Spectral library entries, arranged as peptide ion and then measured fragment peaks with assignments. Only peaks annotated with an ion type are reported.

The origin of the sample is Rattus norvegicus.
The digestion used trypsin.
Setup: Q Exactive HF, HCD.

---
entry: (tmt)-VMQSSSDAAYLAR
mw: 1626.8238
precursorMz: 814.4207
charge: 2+
masses: [136.076, 175.119, 229.131, 230.170, 246.155, 301.243, 329.239, 460.279, 588.341, 664.379, 762.416, 805.419, 805.919, 953.481, 964.464, 1035.504, 1040.501, 1106.533, 1168.564, 1269.601, 1299.602, 1382.690, 1453.732]
heights: [22, 45, 8, 100, 11, 31, 69, 19, 18, 61, 8, 24, 28, 8, 43, 9, 14, 37, 15, 14, 38, 8, 8]
annotation: ["Imm-Y", "y_1", "y_2-NH3", "intact tag", "y_2", "a_1", "b_1", "b_2", "b_3", "y_6", "b_5", "parent-H2O²⁺", "parent-NH3²⁺", "y_9", "b_7", "b_8", "y_10", "b_9", "y_11", "b_10", "y_12", "b_11", "b_12"]
P(correct): 99%

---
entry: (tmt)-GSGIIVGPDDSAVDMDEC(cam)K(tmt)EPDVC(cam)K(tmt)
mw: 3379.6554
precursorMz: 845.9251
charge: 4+
masses: [230.170, 328.114, 376.277, 385.135, 424.231, 516.336, 536.306, 544.330, 635.378, 657.415, 747.404, 756.483, 811.922, 813.512, 869.435, 934.956, 992.469, 1042.001, 1077.523]
heights: [20, 15, 19, 21, 15, 10, 21, 55, 19, 100, 13, 93, 14, 41, 21, 24, 43, 34, 12]
annotation: ["intact tag", "internal-PDD", "y_1", "internal-GPDD", "y_5²⁺", "a_4", "y_2", "b_4", "y_3", "b_5", "y_8²⁺", "b_6", "y_9²⁺", "b_7", "y_10²⁺", "y_11²⁺", "y_12²⁺", "y_13²⁺", "y_14²⁺"]
P(correct): 99%

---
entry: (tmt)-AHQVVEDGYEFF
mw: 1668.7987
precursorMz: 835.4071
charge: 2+
masses: [102.055, 110.072, 120.081, 136.076, 166.086, 193.097, 221.091, 230.170, 249.124, 277.118, 293.112, 301.207, 313.155, 336.119, 350.135, 438.267, 447.256, 504.770, 533.281, 566.325, 614.813, 637.401, 665.396, 679.333, 764.464, 893.506, 1008.533, 1065.554, 1200.622, 1228.618, 1357.659]
heights: [7, 13, 75, 54, 27, 8, 7, 60, 11, 6, 11, 8, 32, 7, 7, 18, 21, 33, 100, 29, 10, 8, 45, 21, 36, 20, 18, 23, 9, 14, 15]
annotation: ["Imm-E", "Imm-H", "Imm-F", "Imm-Y", "y_1", "internal-GY-CO", "internal-GY", "intact tag", "internal-EF-CO", "internal-EF", "internal-YE", "b_1", "y_2", "internal-DGY", "internal-GYE", "b_2", "b_6²⁺", "b_7²⁺", "b_8²⁺", "b_3", "b_9²⁺", "a_4", "b_4", "b_10²⁺", "b_5", "b_6", "b_7", "b_8", "a_9", "b_9", "b_10"]
P(correct): 99%